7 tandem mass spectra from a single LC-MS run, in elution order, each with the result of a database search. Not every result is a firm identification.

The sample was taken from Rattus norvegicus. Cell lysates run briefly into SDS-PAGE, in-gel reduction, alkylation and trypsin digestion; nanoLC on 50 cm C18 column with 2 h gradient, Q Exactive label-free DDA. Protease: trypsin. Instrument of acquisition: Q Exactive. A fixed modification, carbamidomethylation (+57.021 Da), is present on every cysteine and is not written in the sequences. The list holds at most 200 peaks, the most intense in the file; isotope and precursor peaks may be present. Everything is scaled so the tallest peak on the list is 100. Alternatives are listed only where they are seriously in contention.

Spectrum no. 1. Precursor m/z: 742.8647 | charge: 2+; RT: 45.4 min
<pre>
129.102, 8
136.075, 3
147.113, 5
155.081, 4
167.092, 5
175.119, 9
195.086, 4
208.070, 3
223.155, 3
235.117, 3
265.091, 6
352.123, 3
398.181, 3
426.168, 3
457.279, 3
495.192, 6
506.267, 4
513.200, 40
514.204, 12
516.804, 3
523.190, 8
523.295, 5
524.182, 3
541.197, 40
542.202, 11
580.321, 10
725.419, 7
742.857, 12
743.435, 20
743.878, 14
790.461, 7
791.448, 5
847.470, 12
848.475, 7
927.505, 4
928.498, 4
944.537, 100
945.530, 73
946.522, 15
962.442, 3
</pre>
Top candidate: DGSSGHPGPIGPPGPR
ID confidence: 0.90
Peak annotations: [(175.119, "y1"), (523.295, "y5"), (580.321, "y6"), (790.461, "y8"), (847.470, "y9"), (944.537, "y10"), (541.197, "b6"), (962.442, "b11"), (506.267, "y5-17"), (927.505, "y10-17"), (523.190, "b6-18"), (155.081, "int PG"), (167.092, "int GH-28"), (195.086, "int GH"), (235.117, "int HP"), (542.202, "b6 M+1"), (848.475, "y9 M+1")]

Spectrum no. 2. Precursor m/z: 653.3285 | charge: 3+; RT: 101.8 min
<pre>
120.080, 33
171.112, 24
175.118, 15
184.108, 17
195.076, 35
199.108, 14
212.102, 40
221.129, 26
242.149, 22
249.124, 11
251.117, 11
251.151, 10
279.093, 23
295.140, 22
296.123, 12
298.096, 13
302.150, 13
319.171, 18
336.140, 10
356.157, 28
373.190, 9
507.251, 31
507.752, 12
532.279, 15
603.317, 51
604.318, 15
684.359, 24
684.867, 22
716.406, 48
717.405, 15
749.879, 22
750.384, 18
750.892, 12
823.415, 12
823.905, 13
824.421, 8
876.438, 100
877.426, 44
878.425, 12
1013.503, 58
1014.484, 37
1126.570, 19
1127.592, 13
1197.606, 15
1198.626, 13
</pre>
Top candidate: NPTFMGLALHCIANVGSR
ID confidence: 0.99
Peak annotations: [(175.118, "y1"), (319.171, "y3"), (532.279, "y5"), (603.317, "y6"), (716.406, "y7"), (876.438, "y8"), (1013.503, "y9"), (507.251, "y9^2"), (1126.570, "y10"), (1197.606, "y11"), (684.359, "y13^2"), (749.879, "y14^2"), (823.415, "y15^2"), (212.102, "b2"), (302.150, "y3-17"), (195.076, "b2-17"), (295.140, "b3-18"), (296.123, "b3-17"), (184.108, "a2"), (171.112, "int GL"), (199.108, "int PT"), (221.129, "int TF-28"), (242.149, "int GLA"), (249.124, "int TF"), (251.151, "int LH"), (298.096, "int HC"), (373.190, "int MGLA"), (120.080, "Imm-F"), (507.752, "y9^2 M+1"), (604.318, "y6 M+1"), (717.405, "y7 M+1"), (750.384, "y14^2 M+1"), (750.892, "y14^2 M+2")]

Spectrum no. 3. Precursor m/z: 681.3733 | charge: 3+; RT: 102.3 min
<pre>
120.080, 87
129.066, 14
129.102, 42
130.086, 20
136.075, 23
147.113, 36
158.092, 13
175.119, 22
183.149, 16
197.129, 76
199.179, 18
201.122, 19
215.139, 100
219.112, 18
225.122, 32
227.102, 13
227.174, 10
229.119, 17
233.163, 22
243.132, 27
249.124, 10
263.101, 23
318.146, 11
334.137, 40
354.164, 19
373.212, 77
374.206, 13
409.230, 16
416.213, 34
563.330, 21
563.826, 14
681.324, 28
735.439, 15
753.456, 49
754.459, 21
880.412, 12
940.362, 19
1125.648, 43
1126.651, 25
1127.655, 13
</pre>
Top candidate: EIELDFAVPLKDVTVPEK
ID confidence: 0.60
Peak annotations: [(147.113, "y1"), (373.212, "y3"), (1125.648, "y10"), (563.330, "y10^2"), (243.132, "b2"), (129.102, "y1-18"), (130.086, "y1-17"), (225.122, "b2-18"), (354.164, "b3-18"), (215.139, "a2"), (197.129, "int VP"), (201.122, "int VT"), (219.112, "int FA"), (227.102, "int PE"), (229.119, "int LD"), (263.101, "int DF"), (334.137, "int DFA"), (120.080, "Imm-F"), (563.826, "y10^2 M+1"), (1126.651, "y10 M+1"), (1127.655, "y10 M+2")]

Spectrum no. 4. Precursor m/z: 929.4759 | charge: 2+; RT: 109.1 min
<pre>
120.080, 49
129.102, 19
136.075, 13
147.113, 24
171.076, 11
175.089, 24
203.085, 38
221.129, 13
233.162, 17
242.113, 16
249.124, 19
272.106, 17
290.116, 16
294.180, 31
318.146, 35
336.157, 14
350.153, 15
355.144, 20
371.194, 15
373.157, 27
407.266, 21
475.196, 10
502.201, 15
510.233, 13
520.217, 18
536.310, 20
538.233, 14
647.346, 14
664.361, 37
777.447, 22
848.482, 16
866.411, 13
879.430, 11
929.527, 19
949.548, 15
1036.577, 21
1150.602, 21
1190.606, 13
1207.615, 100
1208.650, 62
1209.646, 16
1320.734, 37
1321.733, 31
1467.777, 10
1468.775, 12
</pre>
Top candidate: MASTFIGNSTAIQELFK
ID confidence: 0.95
Peak annotations: [(147.113, "y1"), (294.180, "y2"), (407.266, "y3"), (536.310, "y4"), (664.361, "y5"), (777.447, "y6"), (848.482, "y7"), (949.548, "y8"), (1036.577, "y9"), (1150.602, "y10"), (1207.615, "y11"), (1320.734, "y12"), (1467.777, "y13"), (203.085, "b2"), (290.116, "b3"), (538.233, "b5"), (129.102, "y1-18"), (647.346, "y5-17"), (1190.606, "y11-17"), (272.106, "b3-18"), (373.157, "b4-18"), (520.217, "b5-18"), (175.089, "a2"), (221.129, "int TF-28"), (249.124, "int TF"), (318.146, "int STF-18"), (336.157, "int STF"), (371.194, "int IQE"), (120.080, "Imm-F"), (1321.733, "y12 M+1"), (1468.775, "y13 M+1")]

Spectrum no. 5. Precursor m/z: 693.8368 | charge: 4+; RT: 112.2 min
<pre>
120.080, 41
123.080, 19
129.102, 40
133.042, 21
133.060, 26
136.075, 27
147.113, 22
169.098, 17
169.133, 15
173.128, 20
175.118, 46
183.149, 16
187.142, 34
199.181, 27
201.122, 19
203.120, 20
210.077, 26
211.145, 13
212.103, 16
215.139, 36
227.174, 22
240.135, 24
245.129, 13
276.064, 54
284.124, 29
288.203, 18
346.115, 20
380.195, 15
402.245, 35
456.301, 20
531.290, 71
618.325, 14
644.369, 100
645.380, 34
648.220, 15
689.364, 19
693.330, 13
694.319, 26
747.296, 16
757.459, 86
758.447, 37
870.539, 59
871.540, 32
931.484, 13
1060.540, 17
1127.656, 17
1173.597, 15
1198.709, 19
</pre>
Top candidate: DCVGSEVENACANPAAGTVILLENLR
ID confidence: 0.90
Peak annotations: [(175.118, "y1"), (288.203, "y2"), (402.245, "y3"), (531.290, "y4"), (644.369, "y5"), (757.459, "y6"), (870.539, "y7"), (1127.656, "y10"), (1198.709, "y11"), (276.064, "b2"), (648.220, "b6"), (747.296, "b7"), (169.098, "int PA"), (173.128, "int TV-28"), (199.181, "int IL-28"), (201.122, "int TV"), (212.103, "int NP"), (227.174, "int IL"), (240.135, "int PAA"), (346.115, "int NAC"), (133.042, "Imm-C(cam)"), (871.540, "y7 M+1")]

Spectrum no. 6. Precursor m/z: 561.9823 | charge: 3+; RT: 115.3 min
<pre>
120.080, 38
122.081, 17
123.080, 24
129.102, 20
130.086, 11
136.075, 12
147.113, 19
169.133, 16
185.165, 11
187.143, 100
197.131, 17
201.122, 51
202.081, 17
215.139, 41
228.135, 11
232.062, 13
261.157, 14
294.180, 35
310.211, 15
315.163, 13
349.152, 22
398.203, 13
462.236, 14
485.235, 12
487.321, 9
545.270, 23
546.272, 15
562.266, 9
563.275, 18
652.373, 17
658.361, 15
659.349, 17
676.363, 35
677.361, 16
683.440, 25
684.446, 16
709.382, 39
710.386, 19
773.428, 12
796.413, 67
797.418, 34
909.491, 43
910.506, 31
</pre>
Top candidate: TLFSNIVLSGGSTLFK
ID confidence: 0.99
Peak annotations: [(147.113, "y1"), (294.180, "y2"), (652.373, "y6"), (709.382, "y7"), (796.413, "y8"), (909.491, "y9"), (215.139, "b2"), (676.363, "b6"), (129.102, "y1-18"), (130.086, "y1-17"), (197.131, "b2-18"), (545.270, "b5-18"), (658.361, "b6-18"), (659.349, "b6-17"), (187.143, "a2"), (201.122, "int LS"), (202.081, "int SN"), (228.135, "int NI"), (261.157, "int LF"), (315.163, "int SNI"), (349.152, "int FSN"), (462.236, "int LFSN"), (120.080, "Imm-F"), (546.272, "b5-18 M+1"), (677.361, "b6 M+1"), (710.386, "y7 M+1"), (797.418, "y8 M+1")]

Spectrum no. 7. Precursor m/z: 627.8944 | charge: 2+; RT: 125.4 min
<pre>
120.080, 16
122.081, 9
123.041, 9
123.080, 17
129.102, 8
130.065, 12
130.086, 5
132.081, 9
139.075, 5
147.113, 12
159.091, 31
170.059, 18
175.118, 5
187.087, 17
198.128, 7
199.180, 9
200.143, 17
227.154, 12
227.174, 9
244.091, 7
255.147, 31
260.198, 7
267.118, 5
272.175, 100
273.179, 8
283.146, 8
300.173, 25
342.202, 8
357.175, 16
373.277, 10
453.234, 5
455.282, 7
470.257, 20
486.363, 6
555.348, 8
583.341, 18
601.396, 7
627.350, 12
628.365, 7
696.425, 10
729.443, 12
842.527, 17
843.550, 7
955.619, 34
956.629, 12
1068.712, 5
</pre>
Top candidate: WILLQDILLK
ID confidence: 0.99
Peak annotations: [(147.113, "y1"), (260.198, "y2"), (373.277, "y3"), (486.363, "y4"), (601.396, "y5"), (729.443, "y6"), (842.527, "y7"), (955.619, "y8"), (1068.712, "y9"), (300.173, "b2"), (129.102, "y1-18"), (130.086, "y1-17"), (272.175, "a2"), (199.180, "int IL-28"), (227.174, "int IL"), (244.091, "int QD"), (342.202, "int DIL"), (357.175, "int LQD"), (470.257, "int LLQD"), (159.091, "Imm-W"), (273.179, "a2 M+1"), (956.629, "y8 M+1")]